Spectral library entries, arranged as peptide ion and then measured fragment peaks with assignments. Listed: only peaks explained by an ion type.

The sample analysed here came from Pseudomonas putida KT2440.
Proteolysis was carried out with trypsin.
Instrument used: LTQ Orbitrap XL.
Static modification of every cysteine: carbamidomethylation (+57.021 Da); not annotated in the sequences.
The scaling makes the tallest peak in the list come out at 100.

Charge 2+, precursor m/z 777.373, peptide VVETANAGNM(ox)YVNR
171.149(100) (a2)
175.118(27) (y1)
199.144(75) (b2)
289.161(24) (y2)
869.393(76) (y7)
940.435(30) (y8)
990.473(10) (y9-CH4SO)
1054.469(58) (y9)
1125.506(10) (y10)
1226.558(23) (y11)
1355.603(22) (y12)
Confidence in the match: 99%